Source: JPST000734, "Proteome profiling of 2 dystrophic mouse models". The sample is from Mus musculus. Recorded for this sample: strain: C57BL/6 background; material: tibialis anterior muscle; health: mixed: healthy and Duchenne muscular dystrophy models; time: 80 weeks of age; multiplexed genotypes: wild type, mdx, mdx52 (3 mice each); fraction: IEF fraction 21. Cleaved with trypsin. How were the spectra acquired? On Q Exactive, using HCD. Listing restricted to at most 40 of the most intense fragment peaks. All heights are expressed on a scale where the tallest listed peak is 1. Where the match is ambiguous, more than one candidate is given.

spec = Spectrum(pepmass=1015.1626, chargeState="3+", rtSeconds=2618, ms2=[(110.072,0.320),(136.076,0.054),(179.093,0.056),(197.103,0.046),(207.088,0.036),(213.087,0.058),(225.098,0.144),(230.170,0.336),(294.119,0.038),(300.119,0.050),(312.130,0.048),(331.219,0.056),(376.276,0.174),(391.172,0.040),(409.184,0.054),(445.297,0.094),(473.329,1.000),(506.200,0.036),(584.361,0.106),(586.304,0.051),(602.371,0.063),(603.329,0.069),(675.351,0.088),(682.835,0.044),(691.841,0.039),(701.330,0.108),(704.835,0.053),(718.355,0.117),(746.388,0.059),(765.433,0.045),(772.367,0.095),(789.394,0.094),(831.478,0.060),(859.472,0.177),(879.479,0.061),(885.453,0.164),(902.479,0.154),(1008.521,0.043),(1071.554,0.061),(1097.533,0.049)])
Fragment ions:
376.276 y1 +K(tmt)
473.329 y2 +P
602.371 y3 +E
765.433 y4 +Y
879.479 y5 +N
1008.521 y6 +E
331.219 b1 +(tmt)-T
603.329 b3 +R(cit)D
718.355 b4 +D
789.394 b5 +A
902.479 b6 +L
584.361 y3-18
701.330 b4-17
772.367 b5-17
885.453 b6-17
1097.533 b8-17
704.835 b11-17^2
197.103 int. SH-28
207.088 int. SH-18
213.087 int. PD
225.098 int. SH
294.119 int. SHS-18
300.119 int. PDS
312.130 int. SHS
110.072 imm. H
136.076 imm. Y
230.170 cleaved tag
Rank 1: (tmt)-TR(cit)DDALPDSHSAQTFYENYEPK(tmt) (75%)
Precursor neutral mass: 3042.466 Da